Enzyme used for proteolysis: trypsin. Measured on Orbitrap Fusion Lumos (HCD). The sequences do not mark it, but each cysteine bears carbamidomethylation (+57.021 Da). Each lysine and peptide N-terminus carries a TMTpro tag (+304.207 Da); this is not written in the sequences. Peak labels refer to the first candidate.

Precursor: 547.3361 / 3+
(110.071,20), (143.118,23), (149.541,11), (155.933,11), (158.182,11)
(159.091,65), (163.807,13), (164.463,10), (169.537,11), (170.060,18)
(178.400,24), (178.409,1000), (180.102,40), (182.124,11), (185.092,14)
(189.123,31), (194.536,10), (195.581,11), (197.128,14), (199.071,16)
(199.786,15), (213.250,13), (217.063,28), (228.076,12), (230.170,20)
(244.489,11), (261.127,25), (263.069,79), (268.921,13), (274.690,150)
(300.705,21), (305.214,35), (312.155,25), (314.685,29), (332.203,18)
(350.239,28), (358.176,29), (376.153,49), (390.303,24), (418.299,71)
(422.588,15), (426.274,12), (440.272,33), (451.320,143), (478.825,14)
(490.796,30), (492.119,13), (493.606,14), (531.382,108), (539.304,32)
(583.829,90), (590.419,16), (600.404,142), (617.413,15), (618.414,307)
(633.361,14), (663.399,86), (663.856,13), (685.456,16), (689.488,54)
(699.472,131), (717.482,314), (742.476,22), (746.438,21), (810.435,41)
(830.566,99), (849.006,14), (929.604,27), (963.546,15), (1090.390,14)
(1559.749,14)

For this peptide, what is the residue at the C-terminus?
Lysine, written K.

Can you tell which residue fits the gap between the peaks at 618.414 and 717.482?
Here the gap is 99.068, a match for valine (V) with its residue mass of 99.068.

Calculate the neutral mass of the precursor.
Mass (neutral) 1638.986 Da, computed as (m/z − 1.00728) × 3.

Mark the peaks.
b4: 717.482
b3: 618.414
y2^2+: 274.690
y1: 451.320
b3-H2O: 600.404
b4-H2O: 699.472
b2: 531.382
b5: 830.566
y3: 663.399
int M[+15.9949]D: 263.069
b1: 418.299
a4: 689.488
int LM[+15.9949]D: 376.153
y4: 810.435
intact tag: 305.214
int LM[+15.9949]: 261.127
a1: 390.303
y4-CH4SO: 746.438
y3^2+: 332.203
a3: 590.419

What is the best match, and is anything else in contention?
LLSVLM[+15.9949]DPK
Probability: 99%